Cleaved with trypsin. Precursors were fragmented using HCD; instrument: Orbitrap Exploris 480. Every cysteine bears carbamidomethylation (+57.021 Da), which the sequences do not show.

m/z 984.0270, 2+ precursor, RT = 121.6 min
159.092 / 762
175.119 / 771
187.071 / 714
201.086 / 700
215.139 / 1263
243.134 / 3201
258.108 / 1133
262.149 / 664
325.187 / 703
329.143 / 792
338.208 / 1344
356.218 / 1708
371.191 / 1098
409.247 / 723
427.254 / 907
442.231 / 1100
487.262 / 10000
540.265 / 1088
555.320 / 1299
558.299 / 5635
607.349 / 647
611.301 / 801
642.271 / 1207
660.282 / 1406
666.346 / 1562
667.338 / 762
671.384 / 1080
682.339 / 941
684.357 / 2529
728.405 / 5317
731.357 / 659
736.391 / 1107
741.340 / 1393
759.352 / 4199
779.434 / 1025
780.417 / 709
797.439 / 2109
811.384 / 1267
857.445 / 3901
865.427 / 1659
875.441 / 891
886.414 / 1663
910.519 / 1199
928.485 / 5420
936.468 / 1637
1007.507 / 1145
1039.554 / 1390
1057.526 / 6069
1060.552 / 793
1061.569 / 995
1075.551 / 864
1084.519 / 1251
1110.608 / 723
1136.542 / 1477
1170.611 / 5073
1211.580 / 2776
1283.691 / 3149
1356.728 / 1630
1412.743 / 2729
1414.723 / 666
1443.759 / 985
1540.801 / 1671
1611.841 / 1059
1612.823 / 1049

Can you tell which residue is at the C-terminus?
Residue: arginine (R).

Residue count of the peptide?
It contains 18 residues.

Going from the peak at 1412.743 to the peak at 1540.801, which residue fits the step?
Peak-to-peak difference 128.058; matches glutamine (Q), residue mass 128.059.

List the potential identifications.
ELLAQELLEAEGLAPQSR
Posterior probability: 99%

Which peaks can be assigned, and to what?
{"y(1)": 175.119, "y(2)": 262.149, "y(4)": 487.262, "y(5)": 558.299, "y(6)": 671.384, "y(7)": 728.405, "y(8)": 857.445, "y(9)": 928.485, "y(10)": 1057.526, "y(11)": 1170.611, "y(12)": 1283.691, "y(13)": 1412.743, "y(14)": 1540.801, "y(15)": 1611.841, "b(2)": 243.134, "b(3)": 356.218, "b(4)": 427.254, "b(5)": 555.320, "b(6)": 684.357, "b(7)": 797.439, "b(8)": 910.519, "b(10)": 1110.608, "b(3)-H2O": 338.208, "b(4)-H2O": 409.247, "b(6)-H2O": 666.346, "b(6)-NH3": 667.338, "b(7)-H2O": 779.434, "b(7)-NH3": 780.417, "a(2)": 215.139, "int. EG": 187.071, "int. EA": 201.086, "int. QE": 258.108, "int. AQE": 329.143, "int. QEL": 371.191, "int. LAQE": 442.231}

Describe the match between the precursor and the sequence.
theoretical_mz=984.0258; error=+1.2 ppm.

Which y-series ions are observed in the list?
y1, y2, y4, y5, y6, y7, y8, y9, y10, y11, y12, y13, y14 and y15.

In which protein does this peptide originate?
Oligopeptide transport system permease protein OppC (oppC, Q1MDE4, Rhizobium johnstonii), residues 9 to 26; it is shared, with other genes numbering 1.

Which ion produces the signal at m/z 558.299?
The ion y(5) gives the peak at m/z 558.299; it corresponds to the last 5 residues (APQSR), charge 1+.